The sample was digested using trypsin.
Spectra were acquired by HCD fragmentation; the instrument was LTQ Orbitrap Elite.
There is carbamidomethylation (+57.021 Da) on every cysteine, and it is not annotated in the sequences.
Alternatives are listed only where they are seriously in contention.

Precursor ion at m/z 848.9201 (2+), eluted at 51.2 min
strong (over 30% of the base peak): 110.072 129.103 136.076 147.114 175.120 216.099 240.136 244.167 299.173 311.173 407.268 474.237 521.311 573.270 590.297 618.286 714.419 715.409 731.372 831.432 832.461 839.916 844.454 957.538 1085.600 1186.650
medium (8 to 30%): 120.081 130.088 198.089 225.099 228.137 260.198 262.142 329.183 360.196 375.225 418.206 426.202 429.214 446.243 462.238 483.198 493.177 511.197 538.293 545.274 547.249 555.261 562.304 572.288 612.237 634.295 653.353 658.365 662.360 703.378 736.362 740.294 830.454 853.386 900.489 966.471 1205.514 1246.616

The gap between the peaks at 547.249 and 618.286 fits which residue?
The interval measures 71.037 and matches alanine (A), residue mass 71.037.

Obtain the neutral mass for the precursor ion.
The expression (m/z − 1.00728) × 2 evaluates to 1695.826 Da.

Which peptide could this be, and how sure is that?
GGDGSHTQLLLAENER
Probability correct: 0.99

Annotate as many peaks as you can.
{"110.072": "immonium H", "175.120": "y1", "418.206": "y3", "483.198": "a6", "493.177": "b6-H2O", "511.197": "b6", "547.249": "y4", "612.237": "b7", "618.286": "y5", "653.353": "y11-H2O(2+)", "662.360": "y11(2+)", "731.372": "y6", "740.294": "b8", "839.916": "prec-H2O(2+)", "844.454": "y7", "853.386": "b9", "957.538": "y8", "966.471": "b10", "1085.600": "y9", "1186.650": "y10"}

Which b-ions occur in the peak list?
b6, b7, b8, b9 and b10.

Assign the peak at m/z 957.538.
m/z 957.538 represents y8, namely the last 8 residues (LLLAENER), charge 1+.

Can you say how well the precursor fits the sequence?
The m/z calculates to 848.9161, so the error is +4.7 ppm.

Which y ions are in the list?
y1, y3, y4, y5, y6, y7, y8, y9, y10 and y11.